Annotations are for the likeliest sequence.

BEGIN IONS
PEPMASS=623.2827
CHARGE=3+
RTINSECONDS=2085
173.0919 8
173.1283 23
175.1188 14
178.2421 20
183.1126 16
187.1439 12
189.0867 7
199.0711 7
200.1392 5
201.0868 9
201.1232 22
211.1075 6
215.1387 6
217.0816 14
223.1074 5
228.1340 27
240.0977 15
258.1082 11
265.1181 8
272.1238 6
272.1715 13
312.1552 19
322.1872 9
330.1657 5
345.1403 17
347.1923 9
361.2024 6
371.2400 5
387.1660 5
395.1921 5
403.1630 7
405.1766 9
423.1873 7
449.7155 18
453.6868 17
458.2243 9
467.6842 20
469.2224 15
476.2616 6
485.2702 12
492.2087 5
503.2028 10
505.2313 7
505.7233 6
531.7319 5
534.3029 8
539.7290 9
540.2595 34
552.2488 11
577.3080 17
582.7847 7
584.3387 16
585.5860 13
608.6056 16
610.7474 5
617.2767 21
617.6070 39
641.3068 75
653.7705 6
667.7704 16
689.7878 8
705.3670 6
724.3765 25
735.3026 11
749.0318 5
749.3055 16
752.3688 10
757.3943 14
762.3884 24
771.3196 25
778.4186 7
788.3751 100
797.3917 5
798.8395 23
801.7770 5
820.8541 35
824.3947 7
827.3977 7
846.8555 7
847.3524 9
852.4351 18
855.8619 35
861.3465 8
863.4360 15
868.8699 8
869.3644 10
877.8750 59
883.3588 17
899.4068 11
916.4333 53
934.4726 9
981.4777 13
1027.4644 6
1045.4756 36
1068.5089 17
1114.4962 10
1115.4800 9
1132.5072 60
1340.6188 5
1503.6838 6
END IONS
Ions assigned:
175.1188 y1
200.1392 a2
211.1075 b2-NH3
228.1340 b2
272.1715 y2
371.2400 y3
534.3029 y4
585.5860 y15+++
617.2767 parent-H2O+++
617.6070 parent-NH3+++
689.7878 y12++
705.3670 y6
762.3884 y7
771.3196 y13++
820.8541 y14++
863.4360 y8
868.8699 y15-H2O++
869.3644 y15-NH3++
877.8750 y15++
934.4726 y9
First choice: INVYYNEATGGNYVPR with a potassium ion in place of a proton (+37.956 Da) (unlocalised)
Estimated confidence: 0.90
From protein: Tubulin beta-4A chain (TUBB4A, P04350)
Taxon: Homo sapiens

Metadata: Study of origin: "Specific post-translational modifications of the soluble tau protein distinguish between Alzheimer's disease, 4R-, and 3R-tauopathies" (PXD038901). The sample under study is from Homo sapiens. Experimental condition: material: post mortem brain cortex. The sample was digested using trypsin. Instrument and fragmentation method: Orbitrap Fusion Lumos, HCD.